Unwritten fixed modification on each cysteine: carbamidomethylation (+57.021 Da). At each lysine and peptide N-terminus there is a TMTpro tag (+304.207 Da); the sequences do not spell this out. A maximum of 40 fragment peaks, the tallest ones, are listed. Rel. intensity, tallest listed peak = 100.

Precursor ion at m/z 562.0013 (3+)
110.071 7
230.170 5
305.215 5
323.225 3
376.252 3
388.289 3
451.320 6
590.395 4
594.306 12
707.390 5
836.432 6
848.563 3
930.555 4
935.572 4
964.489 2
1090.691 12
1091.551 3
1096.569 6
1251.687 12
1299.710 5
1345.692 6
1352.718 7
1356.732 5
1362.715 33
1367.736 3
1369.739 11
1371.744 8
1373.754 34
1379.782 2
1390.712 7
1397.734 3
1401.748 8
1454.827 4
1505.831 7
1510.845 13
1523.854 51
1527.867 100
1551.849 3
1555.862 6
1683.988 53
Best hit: SSDLEQLRK (90%)
Monoisotopic mass: 1682.9812 Da; Error: +0.5 ppm; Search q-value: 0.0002; Source protein: Proton-coupled zinc antiporter SLC30A9, mitochondrial (Slc30a9, A0A8I5ZUD8); Species: Rattus norvegicus
Fragment matches: [(305.215, "cleaved tag"), (451.320, "y1"), (590.395, "y2-NH3"), (594.306, "b3"), (707.390, "b4"), (836.432, "b5"), (848.563, "y4"), (964.489, "b6"), (1090.691, "y6"), (1683.988, "precursor")]

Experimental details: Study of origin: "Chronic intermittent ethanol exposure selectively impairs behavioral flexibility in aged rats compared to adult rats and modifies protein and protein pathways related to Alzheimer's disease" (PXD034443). Organism of origin: Rattus norvegicus. The digesting enzyme was trypsin. For these measurements the instrument was Q Exactive HF.